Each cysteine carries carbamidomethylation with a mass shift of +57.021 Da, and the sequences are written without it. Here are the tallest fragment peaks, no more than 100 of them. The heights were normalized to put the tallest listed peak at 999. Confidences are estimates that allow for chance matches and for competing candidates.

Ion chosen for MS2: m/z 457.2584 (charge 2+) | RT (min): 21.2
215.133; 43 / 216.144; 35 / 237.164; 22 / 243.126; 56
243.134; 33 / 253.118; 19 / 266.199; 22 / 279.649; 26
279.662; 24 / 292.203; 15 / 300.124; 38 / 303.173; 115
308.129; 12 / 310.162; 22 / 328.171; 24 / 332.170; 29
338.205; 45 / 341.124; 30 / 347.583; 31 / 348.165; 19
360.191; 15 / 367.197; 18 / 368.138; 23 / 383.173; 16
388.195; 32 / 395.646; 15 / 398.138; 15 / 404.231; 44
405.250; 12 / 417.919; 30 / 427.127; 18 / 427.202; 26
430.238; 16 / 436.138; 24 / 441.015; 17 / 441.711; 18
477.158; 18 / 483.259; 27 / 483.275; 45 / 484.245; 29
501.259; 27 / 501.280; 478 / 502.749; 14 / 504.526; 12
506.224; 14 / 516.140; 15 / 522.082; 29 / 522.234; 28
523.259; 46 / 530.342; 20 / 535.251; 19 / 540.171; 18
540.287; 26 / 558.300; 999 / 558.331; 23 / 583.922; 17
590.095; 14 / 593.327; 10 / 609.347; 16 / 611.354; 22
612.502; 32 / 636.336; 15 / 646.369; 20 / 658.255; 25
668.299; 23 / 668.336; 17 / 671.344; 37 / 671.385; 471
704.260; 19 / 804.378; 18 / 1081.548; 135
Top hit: ELIGPTAGR [very high]
Calculated monoisotopic mass: 912.5029 Da | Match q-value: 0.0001 | Residues whose order the peaks leave open: E1-L2, T6-R9
Peak assignments:
ion	m/z
b2	243.134
b3-18	338.205
y4	404.231
y5	501.280
y6-18	540.287
y6	558.300
b6-18	593.327
y7	671.385

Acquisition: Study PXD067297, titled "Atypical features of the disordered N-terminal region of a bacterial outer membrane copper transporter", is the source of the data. This sample is of Caulobacter vibrioides NA1000 origin. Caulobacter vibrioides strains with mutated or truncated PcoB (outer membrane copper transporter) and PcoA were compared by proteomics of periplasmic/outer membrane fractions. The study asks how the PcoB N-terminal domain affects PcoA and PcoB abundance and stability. Recorded for this sample: strain: NA1000; medium: PYE. Protein digestion was performed with trypsin. Recorded on timsTOF Pro.